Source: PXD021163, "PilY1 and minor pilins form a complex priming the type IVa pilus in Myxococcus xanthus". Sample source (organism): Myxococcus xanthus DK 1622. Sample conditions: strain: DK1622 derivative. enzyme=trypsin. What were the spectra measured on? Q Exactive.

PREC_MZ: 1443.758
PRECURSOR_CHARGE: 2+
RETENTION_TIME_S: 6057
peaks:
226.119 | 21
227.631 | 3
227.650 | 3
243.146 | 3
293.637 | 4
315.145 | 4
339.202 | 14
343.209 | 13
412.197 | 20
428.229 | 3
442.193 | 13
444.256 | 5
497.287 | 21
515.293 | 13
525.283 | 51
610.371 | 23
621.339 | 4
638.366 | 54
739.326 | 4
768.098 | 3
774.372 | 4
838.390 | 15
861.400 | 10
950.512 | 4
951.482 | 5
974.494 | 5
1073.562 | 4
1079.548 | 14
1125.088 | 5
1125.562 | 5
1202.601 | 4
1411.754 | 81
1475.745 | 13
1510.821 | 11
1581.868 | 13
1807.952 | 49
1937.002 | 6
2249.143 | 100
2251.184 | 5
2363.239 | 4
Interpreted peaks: 226.119: internal PQ; 315.145: internal QW; 339.202: b(3); 343.209: y(3); 412.197: internal PQW; 428.229: internal QWL; 442.193: internal PSQE; 444.256: y(4); 497.287: y(5)-H2O; 515.293: y(5); 525.283: b(4); 610.371: a(5); 621.339: b(5)-NH3; 638.366: b(5); 774.372: y(8); 861.400: y(9); 950.512: b(8); 974.494: y(10); 1073.562: y(11); 1079.548: b(9); 1125.088: y(22)^2+; 1411.754: y(14); 1475.745: b(13); 1510.821: y(15); 1581.868: y(16); 1807.952: y(18); 1937.002: y(19); 2249.143: y(22)
Peptide candidates:
- LPQWLPSQEPEAVPLQVLSGSDATPAR (confident, 99%)
Calculated monoisotopic mass: 2885.4923 Da
Intensity explained: 91%
Bonds covered: 15 of 26
Source protein: Tetratricopeptide repeat protein (MXAN_0945, Q1DDR7)
Species: Myxococcus xanthus
Stretches of unproven order: L1-Q3, P6-Q8, P10-E11, P14-Q16, G20-D22, P25-R27